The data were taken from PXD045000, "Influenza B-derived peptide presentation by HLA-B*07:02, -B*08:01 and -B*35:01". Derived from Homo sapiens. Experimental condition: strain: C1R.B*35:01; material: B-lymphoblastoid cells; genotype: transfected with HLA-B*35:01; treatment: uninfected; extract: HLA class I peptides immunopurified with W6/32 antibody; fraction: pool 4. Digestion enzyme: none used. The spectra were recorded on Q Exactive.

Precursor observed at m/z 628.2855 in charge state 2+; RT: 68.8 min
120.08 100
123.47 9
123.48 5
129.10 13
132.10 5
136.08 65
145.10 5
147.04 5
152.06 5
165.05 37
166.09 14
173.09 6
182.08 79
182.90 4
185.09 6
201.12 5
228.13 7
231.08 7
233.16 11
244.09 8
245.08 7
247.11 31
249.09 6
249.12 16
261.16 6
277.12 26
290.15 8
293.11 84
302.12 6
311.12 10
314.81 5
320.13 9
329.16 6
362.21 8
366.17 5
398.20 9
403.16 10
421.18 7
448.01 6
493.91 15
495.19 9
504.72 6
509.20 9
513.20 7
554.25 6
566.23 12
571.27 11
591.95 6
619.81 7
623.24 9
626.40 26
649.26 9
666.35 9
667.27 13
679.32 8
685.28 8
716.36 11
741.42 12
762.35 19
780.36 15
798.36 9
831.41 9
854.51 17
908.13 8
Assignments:
m/z 182.08: y1
m/z 311.12: y2
m/z 571.27: y4
m/z 173.09: b2
m/z 320.13: b3
m/z 421.18: b4
m/z 685.28: b6
m/z 798.36: b7
m/z 293.11: y2-H2O
m/z 302.12: b3-H2O
m/z 403.16: b4-H2O
m/z 566.23: b5-H2O
m/z 667.27: b6-H2O
m/z 780.36: b7-H2O
m/z 145.10: a2
m/z 362.21: TLF internal
m/z 513.20: M(+15.99)TYT internal
m/z 136.08: Y immonium
Sequence: TAM(+15.99)TYTLFEY
Est. probability: 0.99
Chemical formula: C58H82N10O19S
Share of listed intensity explained: 39%
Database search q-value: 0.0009
Observed mass: 1254.556 Da